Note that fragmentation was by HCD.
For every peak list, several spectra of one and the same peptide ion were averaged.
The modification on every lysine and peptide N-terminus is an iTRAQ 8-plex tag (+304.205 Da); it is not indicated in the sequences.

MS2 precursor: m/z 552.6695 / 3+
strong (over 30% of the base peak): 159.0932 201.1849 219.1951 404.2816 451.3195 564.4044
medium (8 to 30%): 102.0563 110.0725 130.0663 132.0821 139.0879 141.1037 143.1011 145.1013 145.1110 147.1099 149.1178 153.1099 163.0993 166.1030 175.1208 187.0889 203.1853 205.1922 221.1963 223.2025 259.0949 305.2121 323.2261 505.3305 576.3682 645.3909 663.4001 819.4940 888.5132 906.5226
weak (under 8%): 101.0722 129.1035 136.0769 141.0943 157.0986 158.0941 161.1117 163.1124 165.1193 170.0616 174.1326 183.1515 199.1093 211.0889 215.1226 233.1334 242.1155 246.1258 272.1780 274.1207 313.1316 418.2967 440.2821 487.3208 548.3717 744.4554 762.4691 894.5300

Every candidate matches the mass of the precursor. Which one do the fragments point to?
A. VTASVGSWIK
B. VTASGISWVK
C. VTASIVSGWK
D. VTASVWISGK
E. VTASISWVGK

(A)
The counts of b and y ions that match are 10 for A, 5 for B, 5 for C, 7 for D and 5 for E.

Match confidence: 0.99
Peaks accounted for: 159.0932 Imm-W, 451.3195 y1, 404.2816 b1, 564.4044 y2, 663.4001 b4, 645.3909 b4-H2O, 305.2121 whole tag, 576.3682 b3, 888.5132 b7-H2O, 819.4940 b6, 906.5226 b7, 505.3305 b2, 548.3717 a3, 129.1035 internal-VG-CO, 157.0986 internal-VG, 487.3208 b2-H2O, 894.5300 y5, 762.4691 b5, 744.4554 b5-H2O, 274.1207 internal-SW, 246.1258 internal-SW-CO